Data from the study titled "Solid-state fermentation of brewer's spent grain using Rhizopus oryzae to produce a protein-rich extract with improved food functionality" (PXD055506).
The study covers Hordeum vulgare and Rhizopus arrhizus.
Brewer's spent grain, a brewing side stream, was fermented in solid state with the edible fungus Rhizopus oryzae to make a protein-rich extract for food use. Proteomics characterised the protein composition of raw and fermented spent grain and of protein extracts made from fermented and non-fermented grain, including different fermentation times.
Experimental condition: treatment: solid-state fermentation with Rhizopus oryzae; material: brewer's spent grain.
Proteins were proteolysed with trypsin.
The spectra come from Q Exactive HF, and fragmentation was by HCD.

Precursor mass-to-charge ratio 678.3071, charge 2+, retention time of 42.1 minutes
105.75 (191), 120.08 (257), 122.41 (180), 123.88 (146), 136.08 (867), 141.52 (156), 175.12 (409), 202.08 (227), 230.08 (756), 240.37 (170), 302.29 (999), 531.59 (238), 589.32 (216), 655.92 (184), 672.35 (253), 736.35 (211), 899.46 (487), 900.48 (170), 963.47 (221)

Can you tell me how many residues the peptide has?
Length: 11 residues.

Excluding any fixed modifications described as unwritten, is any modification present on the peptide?
Yes, as follows: oxidation on M7.

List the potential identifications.
1) DNYGGIM(+15.99)LWDR (confident)

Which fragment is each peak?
[(136.08, "imm Y"), (175.12, "y1"), (202.08, "a2"), (230.08, "b2"), (589.32, "y4"), (672.35, "y5-CH4SO"), (736.35, "y5"), (963.47, "y8")]

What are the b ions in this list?
b2.

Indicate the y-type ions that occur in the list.
y1, y4, y5 and y8.

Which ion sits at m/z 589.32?
m/z 589.32 is labelled y4, which refers to the last 4 residues (LWDR), charge 1+.

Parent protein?
Predicted protein (LOC123425802, F2E4J5, Hordeum vulgare), residues 278 to 288.